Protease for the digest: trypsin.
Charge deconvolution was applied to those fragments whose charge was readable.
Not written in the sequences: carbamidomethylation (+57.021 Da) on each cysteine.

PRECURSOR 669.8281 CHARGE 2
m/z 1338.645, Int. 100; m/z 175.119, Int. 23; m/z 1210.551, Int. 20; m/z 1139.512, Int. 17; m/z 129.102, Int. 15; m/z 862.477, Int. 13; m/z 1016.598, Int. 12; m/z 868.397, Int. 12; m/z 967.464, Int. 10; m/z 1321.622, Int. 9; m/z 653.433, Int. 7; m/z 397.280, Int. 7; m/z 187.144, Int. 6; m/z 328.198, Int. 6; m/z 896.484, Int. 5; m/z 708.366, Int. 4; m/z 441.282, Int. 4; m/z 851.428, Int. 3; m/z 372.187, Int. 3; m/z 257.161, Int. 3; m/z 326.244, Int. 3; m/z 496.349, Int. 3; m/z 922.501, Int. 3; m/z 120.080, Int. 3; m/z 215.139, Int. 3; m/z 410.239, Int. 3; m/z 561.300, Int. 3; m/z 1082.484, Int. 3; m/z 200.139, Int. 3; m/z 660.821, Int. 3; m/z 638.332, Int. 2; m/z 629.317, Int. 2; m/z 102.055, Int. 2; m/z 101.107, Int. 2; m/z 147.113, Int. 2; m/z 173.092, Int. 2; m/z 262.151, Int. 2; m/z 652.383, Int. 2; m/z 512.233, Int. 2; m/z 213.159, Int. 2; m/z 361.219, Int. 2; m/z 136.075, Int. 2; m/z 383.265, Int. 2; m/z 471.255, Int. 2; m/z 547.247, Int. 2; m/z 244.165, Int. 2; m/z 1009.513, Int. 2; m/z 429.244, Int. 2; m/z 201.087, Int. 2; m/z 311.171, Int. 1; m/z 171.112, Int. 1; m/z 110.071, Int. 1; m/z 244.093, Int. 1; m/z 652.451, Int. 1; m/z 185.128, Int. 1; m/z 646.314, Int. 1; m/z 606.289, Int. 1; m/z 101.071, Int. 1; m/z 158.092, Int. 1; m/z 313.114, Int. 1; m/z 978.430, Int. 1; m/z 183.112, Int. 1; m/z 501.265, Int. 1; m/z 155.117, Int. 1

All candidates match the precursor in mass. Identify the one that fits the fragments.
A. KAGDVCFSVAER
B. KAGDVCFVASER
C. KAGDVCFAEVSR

(C)
b and y ions matched: 12 for A, 12 for B and 15 for C.

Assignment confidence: 0.99
Fragment assignments: 101.107: a1, 102.055: Imm-E, 120.080: Imm-F, 158.092: y1-NH3, 175.119: y1, 183.112: b2-NH3, 200.139: b2, 244.093: AGD internal, 257.161: b3, 262.151: y2, 361.219: y3, 372.187: b4, 471.255: b5, 561.300: y5, 660.821: p-H2O++, 708.366: y6, 868.397: y7, 967.464: y8, 978.430: b9, 1082.484: y9, 1139.512: y10, 1210.551: y11, 1338.645: p